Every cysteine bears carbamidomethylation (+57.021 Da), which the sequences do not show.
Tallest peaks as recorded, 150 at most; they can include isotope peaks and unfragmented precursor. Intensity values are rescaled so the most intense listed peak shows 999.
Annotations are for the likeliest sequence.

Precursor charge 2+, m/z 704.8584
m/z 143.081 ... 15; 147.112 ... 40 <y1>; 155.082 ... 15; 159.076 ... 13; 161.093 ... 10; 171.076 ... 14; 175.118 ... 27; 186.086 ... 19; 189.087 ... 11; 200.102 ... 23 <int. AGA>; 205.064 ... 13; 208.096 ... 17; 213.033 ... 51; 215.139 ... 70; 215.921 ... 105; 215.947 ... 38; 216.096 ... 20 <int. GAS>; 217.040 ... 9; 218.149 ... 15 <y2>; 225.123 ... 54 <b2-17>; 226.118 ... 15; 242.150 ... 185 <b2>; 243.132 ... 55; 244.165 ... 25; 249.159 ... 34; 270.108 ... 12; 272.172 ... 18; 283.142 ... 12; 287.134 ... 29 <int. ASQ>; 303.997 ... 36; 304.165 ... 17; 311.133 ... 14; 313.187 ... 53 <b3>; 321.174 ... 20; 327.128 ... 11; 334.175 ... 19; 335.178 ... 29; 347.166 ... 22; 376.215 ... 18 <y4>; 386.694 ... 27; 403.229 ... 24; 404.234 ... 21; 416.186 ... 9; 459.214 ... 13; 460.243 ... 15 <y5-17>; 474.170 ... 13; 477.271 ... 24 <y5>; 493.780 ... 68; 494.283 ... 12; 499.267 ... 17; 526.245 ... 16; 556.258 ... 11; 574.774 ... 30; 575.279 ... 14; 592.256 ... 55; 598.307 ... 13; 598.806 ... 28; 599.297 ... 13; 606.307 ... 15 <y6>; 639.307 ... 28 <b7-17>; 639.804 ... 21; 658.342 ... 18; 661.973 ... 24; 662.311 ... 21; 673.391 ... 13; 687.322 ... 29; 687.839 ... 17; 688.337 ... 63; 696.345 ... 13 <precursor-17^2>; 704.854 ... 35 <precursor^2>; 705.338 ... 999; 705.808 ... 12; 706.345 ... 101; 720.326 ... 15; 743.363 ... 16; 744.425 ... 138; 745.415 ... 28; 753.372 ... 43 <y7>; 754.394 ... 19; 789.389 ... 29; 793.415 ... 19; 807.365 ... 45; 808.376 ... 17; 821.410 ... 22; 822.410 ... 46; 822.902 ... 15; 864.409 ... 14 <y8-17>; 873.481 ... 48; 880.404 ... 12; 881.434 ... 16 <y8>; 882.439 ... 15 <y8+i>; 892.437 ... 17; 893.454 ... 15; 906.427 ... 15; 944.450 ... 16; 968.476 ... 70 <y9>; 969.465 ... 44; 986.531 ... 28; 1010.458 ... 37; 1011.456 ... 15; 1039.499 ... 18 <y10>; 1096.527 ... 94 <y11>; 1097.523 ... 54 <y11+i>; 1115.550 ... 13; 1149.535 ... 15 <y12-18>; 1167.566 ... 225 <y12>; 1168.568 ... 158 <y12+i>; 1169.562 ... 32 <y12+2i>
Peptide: LQAGASQFETSAAK
Posterior probability: 0.99
PTMs: none
Elemental formula: C60H97N17O22
Bond coverage: 11 of 13
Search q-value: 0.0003
Termini: one end was not made by the enzyme
Order not shown by the fragments: L1-Q2, S11-A12

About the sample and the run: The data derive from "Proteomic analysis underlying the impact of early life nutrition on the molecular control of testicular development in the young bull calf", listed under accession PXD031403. In terms of species, the sample is from Bos taurus. Testis tissue homogenized, digested with PreOmics iST kit; label-free DDA on Q Exactive HF-X with M-Class UPLC, C18 column, 85 min gradient. Recorded for this sample: material: testes parenchyma. Proteins were subjected to digestion with trypsin. The experiment used HCD for fragmentation.